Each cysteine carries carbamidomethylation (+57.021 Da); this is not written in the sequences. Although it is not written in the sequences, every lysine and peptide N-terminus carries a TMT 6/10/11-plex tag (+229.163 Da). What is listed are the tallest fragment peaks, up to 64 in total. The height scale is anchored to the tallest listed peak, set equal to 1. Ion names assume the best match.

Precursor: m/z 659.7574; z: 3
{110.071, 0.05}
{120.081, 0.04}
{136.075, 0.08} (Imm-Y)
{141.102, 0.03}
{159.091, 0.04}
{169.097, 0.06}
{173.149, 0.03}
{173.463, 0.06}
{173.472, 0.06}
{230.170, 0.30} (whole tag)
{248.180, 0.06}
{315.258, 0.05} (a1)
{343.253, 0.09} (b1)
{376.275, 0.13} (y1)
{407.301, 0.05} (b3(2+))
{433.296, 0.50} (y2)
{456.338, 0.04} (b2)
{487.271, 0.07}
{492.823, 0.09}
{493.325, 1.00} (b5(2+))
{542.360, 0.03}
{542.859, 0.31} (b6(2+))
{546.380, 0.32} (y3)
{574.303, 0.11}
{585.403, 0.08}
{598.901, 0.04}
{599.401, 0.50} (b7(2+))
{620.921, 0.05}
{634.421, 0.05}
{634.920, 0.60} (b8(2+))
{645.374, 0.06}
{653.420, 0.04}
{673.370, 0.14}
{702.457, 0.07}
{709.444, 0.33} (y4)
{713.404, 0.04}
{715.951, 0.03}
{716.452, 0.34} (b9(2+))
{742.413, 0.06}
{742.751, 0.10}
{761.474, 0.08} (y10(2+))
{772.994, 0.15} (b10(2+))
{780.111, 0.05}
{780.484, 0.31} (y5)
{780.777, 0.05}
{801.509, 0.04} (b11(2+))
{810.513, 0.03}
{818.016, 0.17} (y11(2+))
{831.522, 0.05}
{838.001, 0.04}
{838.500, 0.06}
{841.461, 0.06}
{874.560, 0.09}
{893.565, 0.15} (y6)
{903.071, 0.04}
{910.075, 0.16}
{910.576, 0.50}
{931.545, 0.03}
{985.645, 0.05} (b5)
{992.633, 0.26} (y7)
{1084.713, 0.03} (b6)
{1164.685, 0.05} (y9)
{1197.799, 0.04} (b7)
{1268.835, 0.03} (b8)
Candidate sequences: {"ILKGDVLAYLGK": "very likely, 90%"}
Chemical formula: C85[13C]12H164N17[15N]3O22; Calculated monoisotopic mass: 1976.2643 Da; Intensity explained: 69%; Species: Chaetomium thermophilum; Observed mass: 1976.250 Da; Residues whose order the peaks leave open: G4-D5

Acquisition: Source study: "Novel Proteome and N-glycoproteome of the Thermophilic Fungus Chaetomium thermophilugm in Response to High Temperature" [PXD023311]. The sample was obtained from Thermochaetoides thermophila. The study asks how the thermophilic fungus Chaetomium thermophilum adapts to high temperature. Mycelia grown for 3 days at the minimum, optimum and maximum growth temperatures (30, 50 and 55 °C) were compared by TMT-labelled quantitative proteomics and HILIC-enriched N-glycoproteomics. Sample details: strain: CGMCC 3.17990; material: mycelium; medium: CCM medium; time: 3 days growth; temperature: 30, 50 and 55 °C mixed in one TMT set; fraction: 15. The proteins underwent trypsin digestion. The peptide ions were fragmented by HCD; the mass spectrometer was Q Exactive Plus.